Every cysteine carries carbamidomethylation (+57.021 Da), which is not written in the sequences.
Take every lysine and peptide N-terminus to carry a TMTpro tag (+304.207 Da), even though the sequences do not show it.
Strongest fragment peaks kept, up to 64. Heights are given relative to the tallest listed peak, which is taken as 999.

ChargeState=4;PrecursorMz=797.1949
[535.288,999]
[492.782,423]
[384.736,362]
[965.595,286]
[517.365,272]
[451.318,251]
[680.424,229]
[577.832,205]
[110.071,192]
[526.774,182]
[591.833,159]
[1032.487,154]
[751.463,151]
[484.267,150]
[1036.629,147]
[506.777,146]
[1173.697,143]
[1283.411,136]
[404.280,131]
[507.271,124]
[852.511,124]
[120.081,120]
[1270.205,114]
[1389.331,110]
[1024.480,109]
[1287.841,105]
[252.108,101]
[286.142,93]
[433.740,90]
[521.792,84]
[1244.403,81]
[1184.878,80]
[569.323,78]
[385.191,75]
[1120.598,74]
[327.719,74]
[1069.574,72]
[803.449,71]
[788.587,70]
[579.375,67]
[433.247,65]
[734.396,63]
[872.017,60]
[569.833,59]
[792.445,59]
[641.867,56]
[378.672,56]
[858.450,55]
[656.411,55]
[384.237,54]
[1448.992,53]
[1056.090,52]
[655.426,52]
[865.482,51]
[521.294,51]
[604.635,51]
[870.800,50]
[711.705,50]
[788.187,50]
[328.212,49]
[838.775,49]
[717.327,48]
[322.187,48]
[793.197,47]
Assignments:
y1 +K 451.32
y2 +Q 579.38
y3 +T 680.42
y4 +A 751.46
y5 +T 852.51
y6 +I 965.60
y7 +A 1036.63
y8 +H 1173.70
y12 2+ 803.45
b1 +V 404.28
b2 +I 517.37
b3 2+ +H 327.72
b5 +D(-18.01)N 865.48
b5 2+ 433.25
b6 2+ +F 506.78
b7 +G 1069.57
b7 2+ 535.29
b8 2+ +I 591.83
b11 2+ +VEG 734.40
b7-NH3 2+ 526.77
int. HAI 322.19
Imm-H 110.07
Imm-F 120.08
Top candidate: VIHD(-18.01)NFGIVEGLMTTVHAITATQK (confidence 85%)
PTMs: dehydration on D4 | Molecular formula: C131[13C]14H235N33[15N]4O40S | Error: -1.8 ppm | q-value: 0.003 | Protein match: Glyceraldehyde-3-phosphate dehydrogenase (GAPDH, P04406) | Residues: 163-186

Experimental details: This sample is of Homo sapiens origin. Sample conditions: run type: fraction series; material: spinal cord tissue; extract: high-pH reversed-phase peptide fraction; fraction: 54. Digestion: trypsin. MS instrument: Orbitrap Astral | fragmentation: HCD.